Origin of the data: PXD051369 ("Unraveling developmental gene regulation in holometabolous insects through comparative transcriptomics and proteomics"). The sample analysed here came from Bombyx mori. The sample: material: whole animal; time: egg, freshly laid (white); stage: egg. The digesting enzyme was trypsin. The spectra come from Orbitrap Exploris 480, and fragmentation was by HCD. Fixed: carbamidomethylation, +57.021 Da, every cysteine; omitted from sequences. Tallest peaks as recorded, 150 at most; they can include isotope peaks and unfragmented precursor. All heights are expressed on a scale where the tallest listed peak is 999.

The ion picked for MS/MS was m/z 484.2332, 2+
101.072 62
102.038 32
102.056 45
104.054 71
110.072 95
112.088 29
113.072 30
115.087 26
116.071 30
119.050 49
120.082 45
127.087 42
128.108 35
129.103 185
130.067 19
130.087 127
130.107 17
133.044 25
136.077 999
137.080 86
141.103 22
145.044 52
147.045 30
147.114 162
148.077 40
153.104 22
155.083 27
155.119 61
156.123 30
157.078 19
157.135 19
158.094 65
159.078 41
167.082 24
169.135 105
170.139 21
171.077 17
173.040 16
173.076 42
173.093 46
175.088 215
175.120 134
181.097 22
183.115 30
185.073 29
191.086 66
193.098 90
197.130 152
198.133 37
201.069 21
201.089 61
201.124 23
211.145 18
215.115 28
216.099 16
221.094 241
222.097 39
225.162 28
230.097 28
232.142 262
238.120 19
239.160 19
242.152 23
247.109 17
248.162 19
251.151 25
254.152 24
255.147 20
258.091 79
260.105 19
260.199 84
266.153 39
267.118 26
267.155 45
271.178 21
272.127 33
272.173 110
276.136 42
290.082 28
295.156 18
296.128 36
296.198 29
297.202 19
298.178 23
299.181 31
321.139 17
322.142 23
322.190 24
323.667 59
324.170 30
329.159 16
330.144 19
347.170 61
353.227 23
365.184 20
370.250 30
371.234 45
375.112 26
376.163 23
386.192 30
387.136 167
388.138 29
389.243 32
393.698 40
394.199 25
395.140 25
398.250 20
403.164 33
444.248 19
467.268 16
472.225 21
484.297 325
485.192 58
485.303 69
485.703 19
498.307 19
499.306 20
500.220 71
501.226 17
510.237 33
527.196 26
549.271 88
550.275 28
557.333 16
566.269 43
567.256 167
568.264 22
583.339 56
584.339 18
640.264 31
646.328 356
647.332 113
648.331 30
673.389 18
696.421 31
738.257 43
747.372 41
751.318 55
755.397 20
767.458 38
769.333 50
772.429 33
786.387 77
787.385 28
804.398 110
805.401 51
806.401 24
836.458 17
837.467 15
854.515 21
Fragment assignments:
m/z 102.056: immonium E
m/z 129.103: y_1-H2O
m/z 130.087: y_1-NH3
m/z 130.107: y_1-H2O+i
m/z 133.044: immonium C(cam)
m/z 136.077: immonium Y
m/z 137.080: immonium Y+i
m/z 147.114: y_1
m/z 193.098: a_2
m/z 221.094: b_2
m/z 222.097: b_2+i
m/z 260.199: y_2
m/z 322.142: b_3
m/z 323.667: y_5(2+)
m/z 324.170: y_5(2+)+i
m/z 365.184: y_6-H2O(2+)
m/z 371.234: y_3-H2O
m/z 387.136: int(PCE)
m/z 388.138: int(PCE)+i
m/z 389.243: y_3
m/z 393.698: y_7-H2O(2+)
m/z 394.199: y_7-H2O(2+)+i
m/z 500.220: int(PCEL)
m/z 501.226: int(PCEL)+i
m/z 549.271: y_4
m/z 550.275: y_4+i
m/z 646.328: y_5
m/z 647.332: y_5+i
m/z 648.331: y_5+2i
m/z 747.372: y_6
m/z 786.387: y_7-H2O
m/z 787.385: y_7-H2O+i
m/z 804.398: y_7
m/z 805.401: y_7+i
m/z 806.401: y_7+2i
Sequence: YGTPCELK 0.99
Mods: only the fixed ones
Monoisotopic mass: 966.4481 Da
Mass error: +3.9 ppm
Intensity explained: 43%
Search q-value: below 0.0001
From protein: 1,4-alpha-glucan branching enzyme (A0A8R2GAR6)
Neutral mass: 966.452 Da
Residues whose order the peaks leave open: none